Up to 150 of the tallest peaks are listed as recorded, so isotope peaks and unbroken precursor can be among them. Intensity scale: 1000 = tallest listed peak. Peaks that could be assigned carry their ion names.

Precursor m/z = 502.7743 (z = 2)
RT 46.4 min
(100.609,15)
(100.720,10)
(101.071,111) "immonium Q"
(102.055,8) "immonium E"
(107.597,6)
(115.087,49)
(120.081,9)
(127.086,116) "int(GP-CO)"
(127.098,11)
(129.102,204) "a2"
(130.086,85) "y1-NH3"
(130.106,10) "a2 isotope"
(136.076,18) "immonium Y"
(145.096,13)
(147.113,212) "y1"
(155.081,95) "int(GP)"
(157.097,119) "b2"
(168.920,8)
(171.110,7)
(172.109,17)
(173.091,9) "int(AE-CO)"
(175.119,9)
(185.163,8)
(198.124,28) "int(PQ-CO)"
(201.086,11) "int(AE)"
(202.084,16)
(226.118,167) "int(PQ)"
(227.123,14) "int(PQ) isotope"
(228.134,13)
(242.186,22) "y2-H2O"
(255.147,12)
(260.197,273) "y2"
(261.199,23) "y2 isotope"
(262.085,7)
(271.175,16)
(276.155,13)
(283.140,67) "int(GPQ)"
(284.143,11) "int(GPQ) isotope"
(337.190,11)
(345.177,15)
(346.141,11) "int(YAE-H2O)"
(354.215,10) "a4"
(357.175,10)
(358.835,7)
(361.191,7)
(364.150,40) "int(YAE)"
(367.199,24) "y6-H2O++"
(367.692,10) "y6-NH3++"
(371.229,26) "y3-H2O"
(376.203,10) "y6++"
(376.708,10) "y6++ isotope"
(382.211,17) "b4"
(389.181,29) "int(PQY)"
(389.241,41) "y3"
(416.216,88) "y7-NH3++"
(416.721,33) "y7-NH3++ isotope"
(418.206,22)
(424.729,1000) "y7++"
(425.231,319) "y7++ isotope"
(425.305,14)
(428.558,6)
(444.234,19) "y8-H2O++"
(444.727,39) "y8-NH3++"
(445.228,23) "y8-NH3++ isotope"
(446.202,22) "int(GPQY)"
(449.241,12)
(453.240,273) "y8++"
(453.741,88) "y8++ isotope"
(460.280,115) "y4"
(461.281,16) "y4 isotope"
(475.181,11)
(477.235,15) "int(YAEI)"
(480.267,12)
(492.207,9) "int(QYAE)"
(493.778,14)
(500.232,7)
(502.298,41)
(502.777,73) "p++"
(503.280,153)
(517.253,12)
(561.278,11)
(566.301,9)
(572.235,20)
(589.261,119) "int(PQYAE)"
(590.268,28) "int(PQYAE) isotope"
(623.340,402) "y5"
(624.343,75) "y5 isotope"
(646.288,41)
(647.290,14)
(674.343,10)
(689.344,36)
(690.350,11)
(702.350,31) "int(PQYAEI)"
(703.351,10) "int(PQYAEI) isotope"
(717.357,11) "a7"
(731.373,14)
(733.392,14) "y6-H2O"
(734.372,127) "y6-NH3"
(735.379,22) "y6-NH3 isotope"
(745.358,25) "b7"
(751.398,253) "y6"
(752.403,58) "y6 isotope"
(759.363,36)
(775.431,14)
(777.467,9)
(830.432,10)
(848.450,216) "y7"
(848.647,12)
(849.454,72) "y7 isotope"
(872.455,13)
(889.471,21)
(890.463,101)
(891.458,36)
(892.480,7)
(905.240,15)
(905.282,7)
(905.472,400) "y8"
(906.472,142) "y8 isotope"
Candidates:
1. VGPQYAEIK (confident)
Error: +0.2 ppm | Explained intensity: 85% | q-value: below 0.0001

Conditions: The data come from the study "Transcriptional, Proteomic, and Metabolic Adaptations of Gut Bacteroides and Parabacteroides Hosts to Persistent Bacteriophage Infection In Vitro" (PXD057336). Digestion protease: trypsin. Instrument = Orbitrap Exploris 480; fragmentation = HCD.